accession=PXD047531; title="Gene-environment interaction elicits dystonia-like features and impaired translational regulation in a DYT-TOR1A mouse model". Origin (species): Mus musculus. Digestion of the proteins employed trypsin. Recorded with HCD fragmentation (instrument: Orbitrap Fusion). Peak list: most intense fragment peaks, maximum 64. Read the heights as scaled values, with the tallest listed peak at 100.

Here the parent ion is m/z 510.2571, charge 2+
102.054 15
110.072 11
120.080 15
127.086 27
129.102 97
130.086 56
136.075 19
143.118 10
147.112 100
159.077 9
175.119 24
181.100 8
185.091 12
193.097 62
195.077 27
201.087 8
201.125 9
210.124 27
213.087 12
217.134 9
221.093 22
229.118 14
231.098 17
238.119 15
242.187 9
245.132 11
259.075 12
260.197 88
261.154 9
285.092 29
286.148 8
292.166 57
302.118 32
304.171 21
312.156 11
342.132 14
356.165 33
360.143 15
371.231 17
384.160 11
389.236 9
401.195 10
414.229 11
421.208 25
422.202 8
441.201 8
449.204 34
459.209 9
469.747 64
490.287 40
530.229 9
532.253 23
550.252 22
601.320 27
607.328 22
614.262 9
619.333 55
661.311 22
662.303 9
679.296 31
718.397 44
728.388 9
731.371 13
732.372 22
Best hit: (+26)-QM(ox)VETELK [90%]
Modified residues: an acetaldehyde adduct on the N-terminus and oxidation on M2; Bond coverage: 6 of 7; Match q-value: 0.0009; Measured neutral mass: 1018.500 Da
Assignments: 102.054 E immonium; 127.086 a1; 129.102 y1-H2O; 130.086 y1-NH3; 147.112 y1; 238.119 b2-CH4SO; 242.187 y2-H2O; 260.197 y2; 285.092 b2-NH3; 302.118 b2; 342.132 int(ETE-H2O); 360.143 int(ETE); 371.231 y3-H2O; 384.160 b3-NH3; 389.236 y3; 459.209 int(VETE); 490.287 y4; 530.229 b4; 601.320 y5-H2O; 619.333 y5; 718.397 y6